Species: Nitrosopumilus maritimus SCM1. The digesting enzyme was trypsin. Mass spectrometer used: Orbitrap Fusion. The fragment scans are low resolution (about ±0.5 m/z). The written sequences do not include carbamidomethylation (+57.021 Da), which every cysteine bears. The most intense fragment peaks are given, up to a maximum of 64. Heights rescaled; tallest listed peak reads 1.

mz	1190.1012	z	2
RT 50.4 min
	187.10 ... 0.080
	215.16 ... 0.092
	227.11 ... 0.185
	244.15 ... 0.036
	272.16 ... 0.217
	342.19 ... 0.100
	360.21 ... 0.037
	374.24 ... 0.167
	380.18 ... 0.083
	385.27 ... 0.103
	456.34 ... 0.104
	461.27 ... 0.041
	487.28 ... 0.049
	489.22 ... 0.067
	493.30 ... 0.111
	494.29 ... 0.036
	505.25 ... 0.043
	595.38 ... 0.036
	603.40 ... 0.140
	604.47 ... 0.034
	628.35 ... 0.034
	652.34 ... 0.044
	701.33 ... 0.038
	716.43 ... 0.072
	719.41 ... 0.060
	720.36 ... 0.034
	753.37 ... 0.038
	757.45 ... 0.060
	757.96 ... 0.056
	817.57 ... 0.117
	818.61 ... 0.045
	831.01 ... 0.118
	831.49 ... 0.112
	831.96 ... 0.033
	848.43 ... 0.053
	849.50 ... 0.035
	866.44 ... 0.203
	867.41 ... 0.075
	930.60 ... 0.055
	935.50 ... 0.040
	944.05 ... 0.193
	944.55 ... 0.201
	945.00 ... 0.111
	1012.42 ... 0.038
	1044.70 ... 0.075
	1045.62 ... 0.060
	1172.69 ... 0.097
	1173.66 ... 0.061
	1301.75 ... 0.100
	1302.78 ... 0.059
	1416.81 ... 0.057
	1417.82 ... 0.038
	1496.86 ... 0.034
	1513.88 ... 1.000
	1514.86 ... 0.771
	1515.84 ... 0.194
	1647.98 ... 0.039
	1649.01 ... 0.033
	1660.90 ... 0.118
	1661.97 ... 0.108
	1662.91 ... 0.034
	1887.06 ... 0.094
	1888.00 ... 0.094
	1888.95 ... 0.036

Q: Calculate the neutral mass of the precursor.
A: The neutral mass is 2378.188 Da, from (m/z − 1.00728) × 2.

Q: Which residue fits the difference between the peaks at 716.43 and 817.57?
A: The distance between the peaks is 101.14, which fits the residue mass of threonine (T), 101.05.

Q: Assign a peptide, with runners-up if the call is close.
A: LTYDPEFPDEQNLTLFALPR
Estimated confidence: 0.99
Close rivals: none in contention

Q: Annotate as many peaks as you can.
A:
m/z 187.10: a2
m/z 215.16: b2
m/z 272.16: y2
m/z 360.21: b3-H2O
m/z 385.27: y3
m/z 456.34: y4
m/z 493.30: b4
m/z 494.29: b4 iso1
m/z 603.40: y5
m/z 604.47: y5 iso1
m/z 701.33: b6-H2O
m/z 716.43: y6
m/z 719.41: b6
m/z 720.36: b6 iso1
m/z 757.45: y13^2
m/z 817.57: y7
m/z 818.61: y7 iso1
m/z 831.01: y14^2
m/z 848.43: b7-H2O
m/z 849.50: b7-H2O iso1
m/z 866.44: b7
m/z 867.41: b7 iso1
m/z 930.60: y8
m/z 935.50: a8
m/z 944.05: y16^2
m/z 1044.70: y9
m/z 1045.62: y9 iso1
m/z 1172.69: y10
m/z 1173.66: y10 iso1
m/z 1301.75: y11
m/z 1302.78: y11 iso1
m/z 1416.81: y12
m/z 1417.82: y12 iso1
m/z 1496.86: y13-NH3
m/z 1513.88: y13
m/z 1514.86: y13 iso1
m/z 1660.90: y14
m/z 1661.97: y14 iso1
m/z 1887.06: y16
m/z 1888.00: y16 iso1

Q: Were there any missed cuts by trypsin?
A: No missed sites.